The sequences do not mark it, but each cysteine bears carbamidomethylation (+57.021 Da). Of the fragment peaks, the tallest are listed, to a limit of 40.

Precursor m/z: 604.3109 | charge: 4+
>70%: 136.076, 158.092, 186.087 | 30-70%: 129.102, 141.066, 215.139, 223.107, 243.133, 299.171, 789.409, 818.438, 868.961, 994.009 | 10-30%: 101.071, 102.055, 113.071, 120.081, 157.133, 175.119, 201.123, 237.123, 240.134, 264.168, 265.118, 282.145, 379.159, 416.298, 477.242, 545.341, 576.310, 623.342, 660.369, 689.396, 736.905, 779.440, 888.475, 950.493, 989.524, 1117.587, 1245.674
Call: NALESYTYNIKQTVEDEKLR - 99%
PTMs: none; Calculated monoisotopic mass: 2413.2125 Da; Mass error: +0.8 ppm; Share of listed intensity explained: 78%; Backbone bonds with an ion: 16 of 19; Precursor neutral mass: 2413.214 Da
Fragment annotation: {"a2": 158.09, "immonium Y": 136.08, "b2": 186.09, "int LE-CO": 215.14, "y6": 789.41, "y14 2+": 868.96, "y16 2+": 994.01, "y13 2+": 818.44, "b3": 299.17, "int LE": 243.13, "y9": 1117.59, "y8": 989.52, "y12 2+": 736.91, "y5": 660.37, "immonium E": 102.06, "y4": 545.34, "int YT-CO": 237.12, "y10 2+": 623.34, "y15 2+": 950.49, "y1": 175.12, "y7": 888.48, "y10": 1245.67, "y4-H2O 2+": 264.17, "b3-NH3": 282.15, "immonium Q": 101.07, "int YT": 265.12, "y3": 416.30, "int TV": 201.12, "int TYN": 379.16}

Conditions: The sample was taken from Homo sapiens. Sample details: material: ejaculated spermatozoa. Cleavage enzyme: trypsin. MS/MS fragmentation: HCD.